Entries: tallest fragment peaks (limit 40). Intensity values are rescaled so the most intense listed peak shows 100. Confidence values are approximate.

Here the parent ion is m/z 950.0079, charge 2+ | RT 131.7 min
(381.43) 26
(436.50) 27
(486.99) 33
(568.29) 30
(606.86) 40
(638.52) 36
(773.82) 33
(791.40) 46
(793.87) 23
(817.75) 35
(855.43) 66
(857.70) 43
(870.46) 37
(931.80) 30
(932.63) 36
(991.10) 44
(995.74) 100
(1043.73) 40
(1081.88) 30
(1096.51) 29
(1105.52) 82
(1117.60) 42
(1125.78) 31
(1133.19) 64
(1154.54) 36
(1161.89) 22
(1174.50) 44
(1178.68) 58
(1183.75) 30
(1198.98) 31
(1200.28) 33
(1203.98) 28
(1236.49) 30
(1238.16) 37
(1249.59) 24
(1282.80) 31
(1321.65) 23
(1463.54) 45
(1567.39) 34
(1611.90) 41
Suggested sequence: (pyro)-QIVGVVAANDGTGGGAIAAFK - 90%
Elemental formula: C84H135N23O27; Matched intensity: 15%; Bond coverage: 5 of 20; Observed mass: 1898.001 Da; Order not fixed by the main ion series: Q1-G4, V5-A7, N9-T12, G13-I17, A18-K21
Peak labels: 381.43 = b4; 436.50 = y4; 791.40 = y9; 1178.68 = y13; 1249.59 = y14; 1463.54 = b17

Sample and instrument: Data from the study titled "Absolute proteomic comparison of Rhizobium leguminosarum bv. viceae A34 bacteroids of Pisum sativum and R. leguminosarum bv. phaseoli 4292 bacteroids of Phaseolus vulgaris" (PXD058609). Bacteroid proteomes of near isogenic Rhizobium leguminosarum strains were compared between pea nodules (bv. viciae A34) and common bean nodules (bv. phaseoli 4292). Absolute protein abundance was measured with a Hi3 spike-in standard, using three biological replicates each run three times. The sample: material: root nodule bacteroids. The digesting enzyme was trypsin. Instrument and fragmentation method: LTQ Orbitrap, CID. Fragment m/z values are accurate only to about 0.5.